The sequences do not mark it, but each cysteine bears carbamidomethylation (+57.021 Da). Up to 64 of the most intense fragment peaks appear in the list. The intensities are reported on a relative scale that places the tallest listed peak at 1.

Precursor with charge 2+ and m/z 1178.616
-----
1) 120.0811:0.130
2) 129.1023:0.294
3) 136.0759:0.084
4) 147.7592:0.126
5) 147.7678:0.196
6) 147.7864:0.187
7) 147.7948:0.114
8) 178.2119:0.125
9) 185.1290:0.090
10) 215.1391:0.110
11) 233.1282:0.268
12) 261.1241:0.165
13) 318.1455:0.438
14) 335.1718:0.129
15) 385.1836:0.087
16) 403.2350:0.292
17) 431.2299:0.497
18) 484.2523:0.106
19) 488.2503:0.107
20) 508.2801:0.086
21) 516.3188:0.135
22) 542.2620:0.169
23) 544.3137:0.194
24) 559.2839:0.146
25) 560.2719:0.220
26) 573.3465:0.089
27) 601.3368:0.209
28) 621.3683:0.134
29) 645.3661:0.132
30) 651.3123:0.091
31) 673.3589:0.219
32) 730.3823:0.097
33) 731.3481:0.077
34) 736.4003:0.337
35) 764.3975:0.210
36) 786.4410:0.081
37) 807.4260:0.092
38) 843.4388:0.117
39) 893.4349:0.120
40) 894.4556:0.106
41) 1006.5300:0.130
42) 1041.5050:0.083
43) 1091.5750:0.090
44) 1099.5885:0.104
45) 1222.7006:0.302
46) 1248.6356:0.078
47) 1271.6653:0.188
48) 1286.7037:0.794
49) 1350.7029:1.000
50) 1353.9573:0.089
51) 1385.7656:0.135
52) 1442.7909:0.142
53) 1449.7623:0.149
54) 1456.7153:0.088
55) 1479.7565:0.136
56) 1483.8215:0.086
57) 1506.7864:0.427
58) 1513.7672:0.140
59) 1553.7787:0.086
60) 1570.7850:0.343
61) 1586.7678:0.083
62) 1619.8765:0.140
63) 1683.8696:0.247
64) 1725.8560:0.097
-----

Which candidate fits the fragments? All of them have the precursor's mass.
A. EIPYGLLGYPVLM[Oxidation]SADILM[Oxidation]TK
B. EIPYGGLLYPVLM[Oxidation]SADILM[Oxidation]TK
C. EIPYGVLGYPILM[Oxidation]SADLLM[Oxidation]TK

Answer: A, EIPYGLLGYPVLM[Oxidation]SADILM[Oxidation]TK.

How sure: secure, 99%
What each peak is: y1-H2O (129.1023), Imm-Y (136.0759), a2 (215.1391), int(PYG) (318.1455), int(IPYG) (431.2299), y4 (508.2801), b5-H2O (542.2620), int(PYGLL) (544.3137), b5 (560.2719), int(PYGLLG) (601.3368), y5 (621.3683), a6 (645.3661), b6 (673.3589), y6 (736.4003), b7 (786.4410), y7 (807.4260), y8 (894.4556), b9 (1006.5300), y9 (1041.5050), y12-CH4SO (1286.7037), y12 (1350.7029), y13-CH4SO (1449.7623), y14-CH4SO (1506.7864), y13 (1513.7672), y14-NH3 (1553.7787), y14 (1570.7850), y15-CH4SO (1619.8765), y15 (1683.8696)